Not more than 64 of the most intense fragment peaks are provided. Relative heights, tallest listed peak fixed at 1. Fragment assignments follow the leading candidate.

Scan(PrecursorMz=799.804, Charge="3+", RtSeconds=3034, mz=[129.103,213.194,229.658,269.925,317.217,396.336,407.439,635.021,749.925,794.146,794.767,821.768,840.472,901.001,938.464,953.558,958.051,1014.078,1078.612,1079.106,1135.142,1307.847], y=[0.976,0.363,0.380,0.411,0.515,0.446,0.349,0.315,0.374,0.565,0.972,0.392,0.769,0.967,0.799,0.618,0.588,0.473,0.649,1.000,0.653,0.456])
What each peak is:
| m/z | ion |
|---|---|
| 317.217 | y3 +GLK |
| 901.001 | y17++ |
| 1014.078 | y19++ +IL |
| 1078.612 | y20++ +E |
| 1135.142 | y21++ +I |
| 129.103 | y1-H2O |
| 1079.106 | y20++ 13C |
Leading candidate: KIEILNMMLQGALRAEGLVGLK
Reliability: 60%
Measured neutral mass: 2396.390 Da

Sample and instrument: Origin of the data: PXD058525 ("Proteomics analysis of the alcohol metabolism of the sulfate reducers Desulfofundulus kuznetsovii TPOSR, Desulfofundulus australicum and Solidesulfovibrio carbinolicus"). Conditions of this sample: material: cells; genotype: wild type; treatment: electron donor: ethanol; dose: 20 mM; medium: sulfate basal medium with cobalt and vitamin B12; time: mid-exponential phase. Proteins were cut into peptides with trypsin. Precursors were fragmented using HCD; instrument: Orbitrap Exploris 480.